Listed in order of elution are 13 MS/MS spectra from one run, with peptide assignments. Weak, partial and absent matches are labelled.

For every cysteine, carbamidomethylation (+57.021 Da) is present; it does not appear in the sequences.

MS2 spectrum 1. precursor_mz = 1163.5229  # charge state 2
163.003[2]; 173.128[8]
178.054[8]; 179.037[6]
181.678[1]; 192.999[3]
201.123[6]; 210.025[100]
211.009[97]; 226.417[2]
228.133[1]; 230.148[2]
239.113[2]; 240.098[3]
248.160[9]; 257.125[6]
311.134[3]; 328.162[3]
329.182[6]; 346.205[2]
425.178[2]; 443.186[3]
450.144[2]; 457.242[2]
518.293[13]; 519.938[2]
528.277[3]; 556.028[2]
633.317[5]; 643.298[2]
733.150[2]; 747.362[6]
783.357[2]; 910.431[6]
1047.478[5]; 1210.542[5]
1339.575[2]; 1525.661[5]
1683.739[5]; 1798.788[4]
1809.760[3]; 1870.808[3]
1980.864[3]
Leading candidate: TVQQADGTWEYHYNN(+0.98)GNVTK (firm)
Elemental formula: C101H144N28O36 | Error: +0.6 ppm | Measured neutral mass: 2325.031 Da
Annotation:
- 248.160: y2 +TK
- 518.293: y5 +GNV
- 633.317: y6 +N(+0.98)
- 747.362: y7 +N
- 910.431: y8 +Y
- 1047.478: y9 +H
- 1210.542: y10 +Y
- 1339.575: y11 +E
- 1525.661: y12 +W
- 1683.739: y14 +GT
- 1798.788: y15 +D
- 201.123: b2 +TV
- 329.182: b3 +Q
- 457.242: b4 +Q
- 528.277: b5 +A
- 643.298: b6 +D
- 230.148: y2-H2O
- 1980.864: y17-NH3
- 783.357: b8-H2O
- 173.128: a2
- 328.162: QQA internal
- 443.186: QQAD internal

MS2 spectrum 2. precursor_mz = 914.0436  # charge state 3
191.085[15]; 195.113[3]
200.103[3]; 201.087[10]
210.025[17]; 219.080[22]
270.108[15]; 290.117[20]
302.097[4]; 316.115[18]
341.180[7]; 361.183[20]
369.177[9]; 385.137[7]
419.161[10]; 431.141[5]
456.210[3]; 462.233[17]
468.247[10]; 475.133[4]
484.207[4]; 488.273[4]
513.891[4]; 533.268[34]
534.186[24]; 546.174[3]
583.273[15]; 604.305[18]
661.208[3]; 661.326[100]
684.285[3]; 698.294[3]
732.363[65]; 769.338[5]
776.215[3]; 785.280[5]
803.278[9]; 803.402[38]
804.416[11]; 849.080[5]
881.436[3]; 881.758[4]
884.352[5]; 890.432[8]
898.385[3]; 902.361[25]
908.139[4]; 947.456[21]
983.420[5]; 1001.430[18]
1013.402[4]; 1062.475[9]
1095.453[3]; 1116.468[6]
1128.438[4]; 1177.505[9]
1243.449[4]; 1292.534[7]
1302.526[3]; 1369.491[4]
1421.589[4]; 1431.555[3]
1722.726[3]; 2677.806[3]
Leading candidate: SMAEDP(+15.99)GDVVDGEEDDDGSAAGAATGER isolated at M+1 (good)
Elemental formula: C105H163N31O53S | Measured neutral mass: 2739.109 Da (M+1 peak)
Annotation:
- 361.183: y3 +GER
- 462.233: y4 +T
- 533.268: y5 +A
- 604.305: y6 +A
- 661.326: y7 +G
- 732.363: y8 +A
- 803.402: y9 +A
- 890.432: y10 +S
- 947.456: y11 +G
- 1062.475: y12 +D
- 1177.505: y13 +D
- 1292.534: y14 +D
- 1421.589: y15 +E
- 219.080: b2 +SM
- 290.117: b3 +A
- 419.161: b4 +E
- 534.186: b5 +D
- 902.361: y19-H2O²⁺
- 191.085: a2
- 200.103: AAG internal
- 201.087: AE internal
- 302.097: DGE internal
- 316.115: AED internal
- 431.141: DGEE internal
- 475.133: EDDD internal

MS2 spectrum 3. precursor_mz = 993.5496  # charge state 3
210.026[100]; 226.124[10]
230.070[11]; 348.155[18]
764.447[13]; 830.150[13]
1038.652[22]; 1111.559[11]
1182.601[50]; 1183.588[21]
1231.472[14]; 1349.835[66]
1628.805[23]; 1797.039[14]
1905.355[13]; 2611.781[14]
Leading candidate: SSARPVEGVNNAPSYVPTLPHFVALVKK isolated at M+1 (tentative)
Measured neutral mass: 2977.627 Da (M+1 peak)
Annotation:
- 1038.652: y9
- 1349.835: y12 +PTL
- 1111.559: b11
- 1182.601: b12 +A
- 1628.805: b16
- 348.155: PSY internal

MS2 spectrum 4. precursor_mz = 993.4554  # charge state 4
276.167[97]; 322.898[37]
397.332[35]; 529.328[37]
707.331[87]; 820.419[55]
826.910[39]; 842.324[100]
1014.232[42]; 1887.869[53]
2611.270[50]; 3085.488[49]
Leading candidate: HSDAESSGAPKQNAFGFM(+15.99)DADRLDDLAASQLTASGDTR isolated at M+2 (tentative)
Measured neutral mass: 3969.792 Da (M+2 peak)
Annotation:
- 276.167: y2 +TR
- 707.331: y7
- 820.419: y8 +L
- 842.324: b9
- 1887.869: y18-NH3

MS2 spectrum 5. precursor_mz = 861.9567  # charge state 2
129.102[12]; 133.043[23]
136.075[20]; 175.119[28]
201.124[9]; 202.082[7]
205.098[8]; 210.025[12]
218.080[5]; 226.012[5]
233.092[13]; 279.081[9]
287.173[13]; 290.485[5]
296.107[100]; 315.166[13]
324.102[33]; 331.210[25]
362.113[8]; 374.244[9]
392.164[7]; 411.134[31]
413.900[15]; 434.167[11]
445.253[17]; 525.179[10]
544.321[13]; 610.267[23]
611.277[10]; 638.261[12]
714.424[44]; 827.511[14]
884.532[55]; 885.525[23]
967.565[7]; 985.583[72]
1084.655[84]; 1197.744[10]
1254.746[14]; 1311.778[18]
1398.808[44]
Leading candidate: CYSGGIVTGIGLVNGVR isolated at M+1 (firm)
Elemental formula: C74H124N22O23S | Measured neutral mass: 1721.899 Da (M+1 peak)
Annotation:
- 175.119: y1 +R
- 331.210: y3 +GV
- 445.253: y4 +N
- 544.321: y5 +V
- 714.424: y7 +GL
- 827.511: y8 +I
- 884.532: y9 +G
- 985.583: y10 +T
- 1084.655: y11 +V
- 1197.744: y12 +I
- 1254.746: y13 +G
- 1311.778: y14 +G
- 1398.808: y15 +S
- 324.102: b2 +CY
- 411.134: b3 +S
- 525.179: b5 +GG
- 638.261: b6 +I
- 967.565: y10-H2O
- 133.043: a1
- 296.107: a2
- 610.267: a6
- 201.124: VT internal
- 202.082: SGG internal
- 315.166: SGGI internal
- 136.075: imm. Y

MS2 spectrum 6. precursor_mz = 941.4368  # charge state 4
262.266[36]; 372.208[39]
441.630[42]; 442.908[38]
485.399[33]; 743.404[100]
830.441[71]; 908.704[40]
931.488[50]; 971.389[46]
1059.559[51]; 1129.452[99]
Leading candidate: AAAM(+15.99)GAQQEAHFEQQAMFAELGGPGGTGATSPPLSSSR isolated at M+1 (speculative); or AAAMGAQQEAHFEQQAM(+15.99)FAELGGPGGTGATSPPLSSSR isolated at M+1 (speculative)
Measured neutral mass: 3761.718 Da (M+1 peak)
Annotation under the best match:
- 743.404: y7
- 372.208: y7²⁺
- 830.441: y8 +S
- 931.488: y9 +T
- 1059.559: y11 +GA

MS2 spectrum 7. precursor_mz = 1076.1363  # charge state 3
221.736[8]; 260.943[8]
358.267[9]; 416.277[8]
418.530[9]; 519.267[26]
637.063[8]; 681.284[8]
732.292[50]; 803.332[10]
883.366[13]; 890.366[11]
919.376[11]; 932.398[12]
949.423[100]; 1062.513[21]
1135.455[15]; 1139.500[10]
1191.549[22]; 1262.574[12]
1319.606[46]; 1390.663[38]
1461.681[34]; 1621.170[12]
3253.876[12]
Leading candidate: DRGGSSGN(+0.98)ASSASHTMNFAAGAELPMSDWASR (good)
Elemental formula: C131H200N42O50S2 | Error: +1.0 ppm | Measured neutral mass: 3225.387 Da
Annotation:
- 519.267: y4
- 949.423: y8
- 1062.513: y9 +L
- 1191.549: y10 +E
- 1262.574: y11 +A
- 1319.606: y12 +G
- 1390.663: y13 +A
- 1461.681: y14 +A
- 732.292: b8
- 803.332: b9 +A
- 890.366: b10 +S
- 1135.455: b13 +SAS
- 883.366: b18²⁺
- 1139.500: b24²⁺
- 932.398: y8-NH3

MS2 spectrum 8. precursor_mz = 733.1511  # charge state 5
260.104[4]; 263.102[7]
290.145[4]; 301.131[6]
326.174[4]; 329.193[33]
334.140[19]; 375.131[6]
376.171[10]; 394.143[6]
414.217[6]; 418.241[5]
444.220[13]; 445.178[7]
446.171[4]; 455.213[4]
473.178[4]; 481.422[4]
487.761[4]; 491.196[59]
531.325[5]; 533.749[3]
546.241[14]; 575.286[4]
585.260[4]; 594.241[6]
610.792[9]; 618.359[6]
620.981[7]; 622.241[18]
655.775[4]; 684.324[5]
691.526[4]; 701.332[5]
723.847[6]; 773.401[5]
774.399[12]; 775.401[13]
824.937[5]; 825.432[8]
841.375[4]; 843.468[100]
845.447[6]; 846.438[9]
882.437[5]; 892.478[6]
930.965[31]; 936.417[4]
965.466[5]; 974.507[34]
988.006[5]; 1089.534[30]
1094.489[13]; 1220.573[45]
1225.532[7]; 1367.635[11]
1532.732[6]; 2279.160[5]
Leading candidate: TGPFDRQYEMQDFALPDLELEKPRHSDDGPR isolated at M+2 (good)
Elemental formula: C159H239N45O53S | Measured neutral mass: 3660.719 Da (M+2 peak)
Annotation:
- 329.193: y3 +GPR
- 444.220: y4 +D
- 882.437: y15²⁺
- 930.965: y16²⁺ +P
- 620.981: y16³⁺
- 1094.489: b9
- 1225.532: b10 +M
- 1220.573: precursor³⁺

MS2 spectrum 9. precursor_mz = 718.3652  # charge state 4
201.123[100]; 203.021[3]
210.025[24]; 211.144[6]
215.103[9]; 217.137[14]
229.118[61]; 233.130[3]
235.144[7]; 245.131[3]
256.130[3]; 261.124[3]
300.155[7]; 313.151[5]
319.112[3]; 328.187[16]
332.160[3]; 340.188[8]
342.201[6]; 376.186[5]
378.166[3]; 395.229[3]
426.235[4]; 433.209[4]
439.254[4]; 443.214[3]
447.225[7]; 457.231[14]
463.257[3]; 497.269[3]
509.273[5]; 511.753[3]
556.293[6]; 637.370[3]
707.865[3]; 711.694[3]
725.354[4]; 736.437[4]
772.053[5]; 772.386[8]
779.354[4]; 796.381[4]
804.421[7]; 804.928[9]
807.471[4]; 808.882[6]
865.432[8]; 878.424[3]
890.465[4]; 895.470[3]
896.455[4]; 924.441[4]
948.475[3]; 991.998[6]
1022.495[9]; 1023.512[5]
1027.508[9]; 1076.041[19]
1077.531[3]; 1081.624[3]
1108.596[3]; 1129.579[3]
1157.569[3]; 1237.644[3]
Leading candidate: DILDVYPASGIACEKETAEAVKNFTK isolated at M+1 (firm)
Elemental formula: C126H201N31O43S | Measured neutral mass: 2869.432 Da (M+1 peak)
Annotation:
- 395.229: y3 +FTK
- 509.273: y4 +N
- 637.370: y5 +K
- 736.437: y6 +V
- 807.471: y7 +A
- 1108.596: y10 +TAE
- 1237.644: y11 +E
- 948.475: y17²⁺
- 991.998: y18²⁺ +S
- 1027.508: y19²⁺ +A
- 1076.041: y20²⁺ +P
- 1157.569: y21²⁺ +Y
- 772.053: y21³⁺
- 229.118: b2 +DI
- 342.201: b3 +L
- 457.231: b4 +D
- 556.293: b5 +V
- 201.123: a2
- 215.103: DV internal
- 233.130: YP-CO internal
- 256.130: PAS internal
- 261.124: YP internal
- 300.155: EAV internal
- 313.151: PASG internal
- 328.187: LDV internal
- 332.160: YPA internal
- 378.166: DVY internal
- 426.235: PASGI internal
- 497.269: PASGIA internal
- 772.386: y21³⁺ iso1

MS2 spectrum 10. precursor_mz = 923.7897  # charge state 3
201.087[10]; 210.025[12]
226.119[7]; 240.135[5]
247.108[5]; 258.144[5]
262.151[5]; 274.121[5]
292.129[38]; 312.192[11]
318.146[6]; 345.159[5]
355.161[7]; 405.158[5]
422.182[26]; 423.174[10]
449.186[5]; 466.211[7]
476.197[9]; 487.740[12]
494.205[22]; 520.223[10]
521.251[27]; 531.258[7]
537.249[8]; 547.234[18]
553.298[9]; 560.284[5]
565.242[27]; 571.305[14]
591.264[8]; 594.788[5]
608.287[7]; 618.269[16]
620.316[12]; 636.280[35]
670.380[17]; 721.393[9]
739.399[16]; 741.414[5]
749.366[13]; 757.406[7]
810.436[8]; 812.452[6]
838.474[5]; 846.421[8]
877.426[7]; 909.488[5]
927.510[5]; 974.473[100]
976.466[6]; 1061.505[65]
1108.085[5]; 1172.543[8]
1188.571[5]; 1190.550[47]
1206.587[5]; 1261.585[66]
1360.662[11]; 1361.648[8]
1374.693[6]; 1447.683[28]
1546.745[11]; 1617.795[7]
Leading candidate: SGFMAAAP(+15.99)ITSTAVSVAESPQEVVCSR isolated at M+1 (good)
Elemental formula: C116H190N32O42S2 | Measured neutral mass: 2768.347 Da (M+1 peak)
Annotation:
- 262.151: y2 +SR
- 422.182: y3 +C
- 521.251: y4 +V
- 620.316: y5 +V
- 749.366: y6 +E
- 877.426: y7 +Q
- 974.473: y8 +P
- 487.740: y8²⁺
- 1061.505: y9 +S
- 531.258: y9²⁺
- 1190.550: y10 +E
- 1261.585: y11 +A
- 1360.662: y12 +V
- 1447.683: y13 +S
- 1546.745: y14 +V
- 1617.795: y15 +A
- 292.129: b3 +SGF
- 423.174: b4 +M
- 494.205: b5 +A
- 565.242: b6 +A
- 636.280: b7 +A
- 1172.543: y10-H2O
- 274.121: b3-H2O
- 405.158: b4-H2O
- 476.197: b5-H2O
- 547.234: b6-H2O
- 618.269: b7-H2O
- 466.211: a5
- 537.249: a6
- 608.287: a7
- 201.087: AE internal
- 226.119: PQ internal
- 240.135: AVS-H2O internal
- 258.144: AVS internal
- 345.159: MAAA internal
- 355.161: PQE internal
- 553.298: PQEVV internal

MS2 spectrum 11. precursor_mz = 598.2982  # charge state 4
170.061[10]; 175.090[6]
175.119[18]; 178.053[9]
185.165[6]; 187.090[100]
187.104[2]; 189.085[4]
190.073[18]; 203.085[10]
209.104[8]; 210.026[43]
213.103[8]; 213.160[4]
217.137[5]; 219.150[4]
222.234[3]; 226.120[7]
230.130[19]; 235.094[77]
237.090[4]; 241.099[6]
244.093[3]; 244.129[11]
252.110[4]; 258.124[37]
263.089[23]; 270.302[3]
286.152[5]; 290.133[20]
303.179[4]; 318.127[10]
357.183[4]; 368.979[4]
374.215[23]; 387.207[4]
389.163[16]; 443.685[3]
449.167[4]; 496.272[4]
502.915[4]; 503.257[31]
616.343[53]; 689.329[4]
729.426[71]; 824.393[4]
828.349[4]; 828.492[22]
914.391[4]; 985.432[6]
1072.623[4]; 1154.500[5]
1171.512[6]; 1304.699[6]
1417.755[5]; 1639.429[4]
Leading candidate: MMWAMLAHNTMDKVLLEAQR isolated at M+1 (firm)
Elemental formula: C103H169N29O28S4 | Measured neutral mass: 2389.164 Da (M+1 peak)
Annotation:
- 175.119: y1 +R
- 303.179: y2 +Q
- 374.215: y3 +A
- 503.257: y4 +E
- 616.343: y5 +L
- 729.426: y6 +L
- 828.492: y7 +V
- 1417.755: y12
- 263.089: b2 +MM
- 449.167: b3 +W
- 286.152: y2-NH3
- 357.183: y3-NH3
- 235.094: a2
- 175.090: AM-CO internal
- 185.165: VL-CO internal
- 203.085: AM internal
- 209.104: AH internal
- 213.160: VL internal
- 230.130: WA-CO internal
- 244.129: DK internal
- 252.110: HN internal
- 258.124: WA internal
- 290.133: MW-CO internal
- 318.127: MW internal
- 387.207: AMLA internal
- 389.163: MWA internal

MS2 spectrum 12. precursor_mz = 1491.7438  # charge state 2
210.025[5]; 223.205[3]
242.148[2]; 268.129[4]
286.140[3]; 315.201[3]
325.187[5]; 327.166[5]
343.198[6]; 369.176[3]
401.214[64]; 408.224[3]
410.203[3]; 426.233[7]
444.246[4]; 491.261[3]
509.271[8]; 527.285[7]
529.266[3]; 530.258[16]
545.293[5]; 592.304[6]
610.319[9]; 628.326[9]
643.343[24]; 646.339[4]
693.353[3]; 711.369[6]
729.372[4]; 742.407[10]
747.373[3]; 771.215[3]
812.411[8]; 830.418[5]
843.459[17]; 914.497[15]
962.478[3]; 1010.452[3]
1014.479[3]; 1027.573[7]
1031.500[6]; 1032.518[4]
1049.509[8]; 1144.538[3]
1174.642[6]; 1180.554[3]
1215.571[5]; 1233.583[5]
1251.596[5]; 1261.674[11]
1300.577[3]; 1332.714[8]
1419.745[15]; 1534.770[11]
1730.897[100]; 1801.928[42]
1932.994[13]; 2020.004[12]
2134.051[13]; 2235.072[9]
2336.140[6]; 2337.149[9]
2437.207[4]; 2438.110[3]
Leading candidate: AAVTTTTTTNSMAPVDSASFLATVLEPER isolated at M+1 (firm)
Elemental formula: C127H209N33O47S | Measured neutral mass: 2981.473 Da (M+1 peak)
Annotation:
- 401.214: y3 +PER
- 530.258: y4 +E
- 643.343: y5 +L
- 742.407: y6 +V
- 843.459: y7 +T
- 914.497: y8 +A
- 1027.573: y9 +L
- 1174.642: y10 +F
- 1261.674: y11 +S
- 1332.714: y12 +A
- 1419.745: y13 +S
- 1534.770: y14 +D
- 1730.897: y16 +PV
- 1801.928: y17 +A
- 1932.994: y18 +M
- 2020.004: y19 +S
- 2134.051: y20 +N
- 2235.072: y21 +T
- 2336.140: y22 +T
- 2437.207: y23 +T
- 242.148: b3 +AAV
- 343.198: b4 +T
- 444.246: b5 +T
- 545.293: b6 +T
- 646.339: b7 +T
- 962.478: b10 +TTN
- 1049.509: b11 +S
- 1180.554: b12 +M
- 1251.596: b13 +A
- 325.187: b4-H2O
- 426.233: b5-H2O
- 527.285: b6-H2O
- 628.326: b7-H2O
- 729.372: b8-H2O
- 830.418: b9-H2O
- 1031.500: b11-H2O
- 1233.583: b13-H2O
- 315.201: a4
- 2337.149: y22 iso1

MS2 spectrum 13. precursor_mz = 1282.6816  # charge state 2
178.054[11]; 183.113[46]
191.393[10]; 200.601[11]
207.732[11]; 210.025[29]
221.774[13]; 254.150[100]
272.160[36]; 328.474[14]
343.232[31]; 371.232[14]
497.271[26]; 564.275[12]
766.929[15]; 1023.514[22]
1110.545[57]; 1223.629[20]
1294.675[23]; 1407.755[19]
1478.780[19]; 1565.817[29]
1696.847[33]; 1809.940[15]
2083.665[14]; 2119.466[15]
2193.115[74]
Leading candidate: VTAVPGASALMSALAISGLTTSPYER isolated at M+1 (good)
Elemental formula: C112H187N29O37S | Measured neutral mass: 2563.349 Da (M+1 peak)
Annotation:
- 564.275: y4
- 1023.514: y9
- 1110.545: y10 +S
- 1223.629: y11 +I
- 1294.675: y12 +A
- 1407.755: y13 +L
- 1478.780: y14 +A
- 1565.817: y15 +S
- 1696.847: y16 +M
- 1809.940: y17 +L
- 2193.115: y22
- 272.160: b3 +VTA
- 371.232: b4 +V
- 183.113: b2-H2O
- 254.150: b3-H2O
- 343.232: a4
- 497.271: PGASAL internal

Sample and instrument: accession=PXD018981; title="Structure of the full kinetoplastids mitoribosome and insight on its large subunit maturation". The study's record names Leishmania tarentolae and Trypanosoma cruzi cruzi. The proteins had been digested by trypsin. MS instrument: Q Exactive | fragmentation: HCD.